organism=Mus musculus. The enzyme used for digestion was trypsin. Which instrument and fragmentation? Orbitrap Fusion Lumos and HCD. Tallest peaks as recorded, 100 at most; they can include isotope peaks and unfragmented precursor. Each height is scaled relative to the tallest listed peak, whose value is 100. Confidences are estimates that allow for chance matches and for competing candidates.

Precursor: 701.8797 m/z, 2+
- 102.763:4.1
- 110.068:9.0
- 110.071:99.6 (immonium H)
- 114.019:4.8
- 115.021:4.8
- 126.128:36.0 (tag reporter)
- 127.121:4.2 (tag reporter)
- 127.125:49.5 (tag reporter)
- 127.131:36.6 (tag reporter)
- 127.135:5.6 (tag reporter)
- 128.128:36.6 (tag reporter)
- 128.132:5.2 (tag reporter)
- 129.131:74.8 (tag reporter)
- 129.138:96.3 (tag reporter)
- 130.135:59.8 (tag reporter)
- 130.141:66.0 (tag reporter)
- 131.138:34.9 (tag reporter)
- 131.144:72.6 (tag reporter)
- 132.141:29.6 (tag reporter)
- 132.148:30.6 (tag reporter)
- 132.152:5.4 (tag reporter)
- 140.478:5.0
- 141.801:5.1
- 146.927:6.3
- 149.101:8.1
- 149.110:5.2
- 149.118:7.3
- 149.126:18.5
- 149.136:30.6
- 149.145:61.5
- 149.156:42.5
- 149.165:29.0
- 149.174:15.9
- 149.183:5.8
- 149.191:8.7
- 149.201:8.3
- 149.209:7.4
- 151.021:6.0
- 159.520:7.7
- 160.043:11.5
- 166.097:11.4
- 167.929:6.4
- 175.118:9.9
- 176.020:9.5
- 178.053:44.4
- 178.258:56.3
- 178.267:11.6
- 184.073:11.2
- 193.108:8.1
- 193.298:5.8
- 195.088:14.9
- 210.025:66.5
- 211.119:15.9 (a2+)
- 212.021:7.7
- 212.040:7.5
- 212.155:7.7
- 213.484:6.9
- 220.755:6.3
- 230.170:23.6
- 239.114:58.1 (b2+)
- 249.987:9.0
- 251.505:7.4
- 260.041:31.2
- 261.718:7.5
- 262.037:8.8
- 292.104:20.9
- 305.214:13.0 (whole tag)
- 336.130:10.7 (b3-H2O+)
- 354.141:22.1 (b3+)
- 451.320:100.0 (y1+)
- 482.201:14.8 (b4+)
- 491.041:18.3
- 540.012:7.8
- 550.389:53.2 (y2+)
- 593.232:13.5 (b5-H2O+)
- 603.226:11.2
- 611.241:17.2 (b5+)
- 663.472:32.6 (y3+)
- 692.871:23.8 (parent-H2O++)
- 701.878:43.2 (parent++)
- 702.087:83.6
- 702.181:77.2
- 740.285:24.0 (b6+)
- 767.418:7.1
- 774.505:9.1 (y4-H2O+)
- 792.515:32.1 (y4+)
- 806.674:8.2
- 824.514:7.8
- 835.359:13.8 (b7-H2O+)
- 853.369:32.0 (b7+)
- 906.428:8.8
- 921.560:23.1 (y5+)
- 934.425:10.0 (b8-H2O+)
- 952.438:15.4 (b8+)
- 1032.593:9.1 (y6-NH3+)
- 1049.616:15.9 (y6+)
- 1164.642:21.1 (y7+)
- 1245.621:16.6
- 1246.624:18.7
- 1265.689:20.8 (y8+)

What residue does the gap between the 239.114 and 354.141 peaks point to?
The gap is 115.027, which matches aspartate (D), residue mass 115.027.

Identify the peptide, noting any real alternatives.
HTDQEELVK[TMTpro]
Assignment confidence: 99%

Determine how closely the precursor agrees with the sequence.
The calculated m/z comes out at 701.8785, for an error of +1.7 ppm.

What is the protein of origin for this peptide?
Collagen alpha-3(VI) chain (Col6a3, E9PWQ3), residues 1369 to 1377.

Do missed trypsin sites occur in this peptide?
None present.

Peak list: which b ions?
b2, b3, b4, b5, b6, b7 and b8.